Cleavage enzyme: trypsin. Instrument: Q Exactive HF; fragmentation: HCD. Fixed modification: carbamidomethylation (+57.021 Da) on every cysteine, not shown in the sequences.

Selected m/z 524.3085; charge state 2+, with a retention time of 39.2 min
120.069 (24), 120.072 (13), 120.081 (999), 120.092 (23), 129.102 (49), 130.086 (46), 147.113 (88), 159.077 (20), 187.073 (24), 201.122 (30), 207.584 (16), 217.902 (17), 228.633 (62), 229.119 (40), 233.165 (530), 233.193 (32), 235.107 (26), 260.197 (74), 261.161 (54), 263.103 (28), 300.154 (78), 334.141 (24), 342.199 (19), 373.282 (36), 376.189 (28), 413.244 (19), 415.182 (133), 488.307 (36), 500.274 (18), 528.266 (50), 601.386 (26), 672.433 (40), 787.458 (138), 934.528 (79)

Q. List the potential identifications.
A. {"LFDAIDIIK": "99%"}

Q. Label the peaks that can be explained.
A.
120.081  F immonium
129.102  y(1)-H2O
130.086  y(1)-NH3
147.113  y(1)
159.077  internal DA-CO
187.073  internal DA
201.122  internal ID-CO
229.119  internal ID
233.165  a(2)
235.107  internal FD-CO
260.197  y(2)
261.161  b(2)
263.103  internal FD
300.154  internal DAI
334.141  internal FDA
373.282  y(3)
376.189  b(3)
413.244  internal AIDI
415.182  internal DAID
488.307  y(4)
601.386  y(5)
672.433  y(6)
787.458  y(7)
934.528  y(8)

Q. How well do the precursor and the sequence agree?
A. The m/z calculates to 524.3079, so the error is +1.2 ppm.

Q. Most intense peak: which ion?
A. The ion F immonium accounts for m/z 120.081: the immonium ion of phenylalanine.

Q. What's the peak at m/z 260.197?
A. It is y(2) at m/z 260.197: the last 2 residues (IK), charge 1+.